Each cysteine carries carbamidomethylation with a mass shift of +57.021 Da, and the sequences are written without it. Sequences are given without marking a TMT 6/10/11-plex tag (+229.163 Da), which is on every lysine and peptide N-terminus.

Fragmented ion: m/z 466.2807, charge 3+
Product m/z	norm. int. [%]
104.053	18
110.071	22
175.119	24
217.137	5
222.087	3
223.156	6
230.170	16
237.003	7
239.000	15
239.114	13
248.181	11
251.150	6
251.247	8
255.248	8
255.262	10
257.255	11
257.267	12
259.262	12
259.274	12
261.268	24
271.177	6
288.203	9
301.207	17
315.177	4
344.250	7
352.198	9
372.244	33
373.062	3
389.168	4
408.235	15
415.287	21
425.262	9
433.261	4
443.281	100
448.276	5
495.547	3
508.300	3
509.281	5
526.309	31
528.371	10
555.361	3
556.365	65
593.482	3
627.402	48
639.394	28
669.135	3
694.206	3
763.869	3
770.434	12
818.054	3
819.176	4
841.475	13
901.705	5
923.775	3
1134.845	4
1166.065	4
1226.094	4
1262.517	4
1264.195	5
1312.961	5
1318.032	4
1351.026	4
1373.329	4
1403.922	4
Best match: AAALAMLTHIR (99%)
Mods: only the fixed ones
Calculated monoisotopic mass: 1395.8223 Da
Share of listed intensity explained: 70%
Bonds covered: 10 of 10
Neutral mass: 1395.820 Da
Fragment matches:
y1	175.119
y2	288.203
y3	425.262
y4	526.309
y5	639.394
y6	770.434
y7	841.475
b1	301.207
b2	372.244
b3	443.281
b4	556.365
b5	627.402
y2-NH3	271.177
y3-NH3	408.235
y4-H2O	508.300
y4-NH3	509.281
a2	344.250
a3	415.287
a4	528.371
int HI-CO	223.156
int TH	239.114
int HI	251.150
int LTH	352.198
imm(M)	104.053
imm(H)	110.071
tag ion	230.170

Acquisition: The sample under study is from Mytilus galloprovincialis. The sample: material: oocytes; multiplexed conditions: seawater control, DMSO 1.5 M, ethylene glycol 1.5 M, each cryoprotectant with flash freezing or monitored slow freezing; fraction: 8. Cleaved with trypsin. For these measurements the instrument was LTQ Orbitrap Elite.